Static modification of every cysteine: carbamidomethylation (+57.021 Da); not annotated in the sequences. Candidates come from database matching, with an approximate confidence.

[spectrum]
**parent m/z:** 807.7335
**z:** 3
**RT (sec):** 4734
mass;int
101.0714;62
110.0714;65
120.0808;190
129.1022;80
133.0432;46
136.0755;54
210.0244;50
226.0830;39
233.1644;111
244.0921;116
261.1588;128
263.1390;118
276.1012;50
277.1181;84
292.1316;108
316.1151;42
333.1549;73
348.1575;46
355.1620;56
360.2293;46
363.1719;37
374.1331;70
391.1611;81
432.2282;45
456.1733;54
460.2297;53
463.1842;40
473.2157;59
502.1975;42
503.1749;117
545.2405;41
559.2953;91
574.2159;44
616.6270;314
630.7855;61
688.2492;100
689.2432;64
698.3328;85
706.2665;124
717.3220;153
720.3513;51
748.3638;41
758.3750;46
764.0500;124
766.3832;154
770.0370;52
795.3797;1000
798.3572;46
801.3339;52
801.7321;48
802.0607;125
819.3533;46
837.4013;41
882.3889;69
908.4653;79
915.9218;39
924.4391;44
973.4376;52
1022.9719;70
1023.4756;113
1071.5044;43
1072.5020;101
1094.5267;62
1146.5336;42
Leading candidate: IFVVDSNDRERVNEAREELM (fairly confident, 90%)
Modifications: none
Monoisotopic mass: 2420.1754 Da
Matched intensity: 27%
Backbone bonds with an ion: 7 of 19
Measured neutral mass: 2420.179 Da
Residues whose order the peaks leave open: V4-D5, S6-D8, R9-E14, A15-E18, L19-M20
Peak assignments: 120.0808 imm F, 233.1644 a2, 261.1588 b2, 263.1390 y2, 360.2293 b3, 748.3638 y6, 758.3750 b7-17, 766.3832 y12(2+), 770.0370 y19(3+), 801.7321 prec-18(3+), 802.0607 prec-17(3+), 837.4013 b14(2+), 915.9218 y15-17(2+), 924.4391 y15(2+), 973.4376 y8-18, 1022.9719 y17-17(2+), 1023.4756 y17-17(2+) 13C, 1071.5044 b18-17(2+), 1072.5020 y9-18

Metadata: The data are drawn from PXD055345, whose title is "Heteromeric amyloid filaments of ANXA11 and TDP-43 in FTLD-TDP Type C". Biological source: Homo sapiens. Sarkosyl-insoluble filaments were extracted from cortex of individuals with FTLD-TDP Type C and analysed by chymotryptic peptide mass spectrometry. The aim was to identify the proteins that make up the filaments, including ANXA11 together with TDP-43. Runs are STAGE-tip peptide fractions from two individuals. Cleavage enzyme: chymotrypsin. Note that the data were acquired on Q Exactive Plus with HCD fragmentation.